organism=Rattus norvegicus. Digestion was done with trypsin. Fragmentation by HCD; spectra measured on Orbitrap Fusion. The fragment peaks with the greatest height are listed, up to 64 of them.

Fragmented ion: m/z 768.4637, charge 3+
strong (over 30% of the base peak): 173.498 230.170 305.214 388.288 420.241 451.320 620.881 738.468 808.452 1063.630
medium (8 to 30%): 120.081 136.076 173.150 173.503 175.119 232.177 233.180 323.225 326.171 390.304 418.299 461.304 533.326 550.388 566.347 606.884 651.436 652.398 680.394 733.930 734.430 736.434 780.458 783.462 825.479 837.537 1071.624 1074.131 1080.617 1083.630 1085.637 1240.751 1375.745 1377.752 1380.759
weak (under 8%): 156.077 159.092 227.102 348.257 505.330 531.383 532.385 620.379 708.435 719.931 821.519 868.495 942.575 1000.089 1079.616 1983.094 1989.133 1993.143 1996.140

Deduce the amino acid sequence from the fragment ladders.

Precursor record: m/z 768.4637 | charge 3+ | neutral mass 2302.369 Da.

From a start of water plus a proton (19.018), the y ions read from the C-terminal end:
y1 451.320: +432.302 = K(+304.21)
y2 550.388: +99.068 = V
y3 651.436: +101.048 = T
y4 738.468: +87.032 = S
y5 837.537: +99.069 = V
y7 1063.630: +226.093 = possibly E + P (order not shown)
MH+ minus the last y ion: 1239.75 = an unresolved gap

b-ion series, N-terminus onward, starting at 1.007 (a proton):
b1 420.241: +419.234 = D with the terminal +304.21
b2 533.326: +113.085 = L/I
b3 680.394: +147.068 = F
b4 808.452: +128.058 = Q
b5 1240.751: +432.299 = K(+304.21)

Result: (+304.21)-DLFQK(+304.21){226.093}VSTVK(+304.21), incomplete where a mass is shown. L is written for L/I.

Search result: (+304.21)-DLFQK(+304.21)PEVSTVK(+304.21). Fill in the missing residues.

The gap of 226.093 is PE, calculated 226.095.
Its calculated mass is 2302.372 Da, and the precursor gives 2302.369.

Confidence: 99%
Peak annotations:
120.08  immonium F
227.10  internal PE
305.21  intact tag
326.17  internal PEV
420.24  b1
451.32  y1
505.33  a2
533.33  b2
550.39  y2
620.88  b5^2
651.44  y3
652.40  a3
680.39  b3
708.44  internal FQK(+304.21)
733.93  b7^2
734.43  b7^2 13C
738.47  y4
780.46  a4
783.46  b8^2
808.45  b4
821.52  internal LFQK(+304.21)
837.54  y5
868.50  b10-H2O^2
942.58  y11^2
1063.63  y7
1240.75  b5